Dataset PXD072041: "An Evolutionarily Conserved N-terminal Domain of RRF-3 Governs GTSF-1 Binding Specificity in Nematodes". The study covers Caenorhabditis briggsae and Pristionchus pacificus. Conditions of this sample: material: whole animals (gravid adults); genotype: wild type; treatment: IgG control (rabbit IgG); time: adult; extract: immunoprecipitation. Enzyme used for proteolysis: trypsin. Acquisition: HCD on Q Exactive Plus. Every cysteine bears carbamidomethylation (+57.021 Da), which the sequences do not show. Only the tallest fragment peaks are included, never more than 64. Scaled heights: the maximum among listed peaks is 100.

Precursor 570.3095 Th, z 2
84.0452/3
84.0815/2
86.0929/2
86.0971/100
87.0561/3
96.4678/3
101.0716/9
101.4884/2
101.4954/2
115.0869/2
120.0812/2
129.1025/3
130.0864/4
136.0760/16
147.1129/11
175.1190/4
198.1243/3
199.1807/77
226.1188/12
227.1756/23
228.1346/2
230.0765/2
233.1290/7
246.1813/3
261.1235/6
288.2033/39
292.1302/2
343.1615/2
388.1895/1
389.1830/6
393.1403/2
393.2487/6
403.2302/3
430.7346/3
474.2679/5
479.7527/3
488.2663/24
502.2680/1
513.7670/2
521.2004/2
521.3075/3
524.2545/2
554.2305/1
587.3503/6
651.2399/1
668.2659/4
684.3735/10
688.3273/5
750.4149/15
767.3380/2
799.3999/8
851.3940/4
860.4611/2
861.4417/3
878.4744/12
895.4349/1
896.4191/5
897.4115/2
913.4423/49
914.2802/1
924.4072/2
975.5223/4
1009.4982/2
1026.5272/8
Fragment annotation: 147.1129 (y1 +K), 246.1813 (y2 +V), 393.2487 (y3 +F), 521.3075 (y4 +Q), 684.3735 (y5 +Y), 799.3999 (y6 +D), 913.4423 (y7 +N), 1026.5272 (y8 +L), 513.7670 (y8 2+), 227.1756 (b2 +LL), 129.1025 (y1-H2O), 130.0864 (y1-NH3), 895.4349 (y7-H2O), 896.4191 (y7-NH3), 1009.4982 (y8-NH3), 199.1807 (a2), 228.1346 (internal LN), 230.0765 (internal ND), 292.1302 (internal YQ), 343.1615 (internal LND), 393.1403 (internal NDY), 521.2004 (internal NDYQ), 84.0452 (Q-NH3 immonium), 84.0815 (K-NH3 immonium), 86.0971 (L/I immonium), 87.0561 (N immonium), 101.0716 (Q immonium), 120.0812 (F immonium), 136.0760 (Y immonium)
Candidate peptides:
  LLNDYQFVK (confidence 0.99)
Mass error: +1.9 ppm; Bonds covered: 8 of 8; From protein: Uncharacterized protein (WBGene00112426, A0A2A6CCN8); Location: 347-355; Observed mass: 1138.604 Da; Order not shown by the fragments: none
Likely also present: YPQYLADIR, charge 2, m/z 569.80; its peaks: 175.1190 (y1), 261.1235 (b2), 288.2033 (y2), 389.1830 (b3), 403.2302 (y3), 474.2679 (y4), 587.3503 (y5), 750.4149 (y6), 851.3940 (b7), 878.4744 (y7), 975.5223 (y8)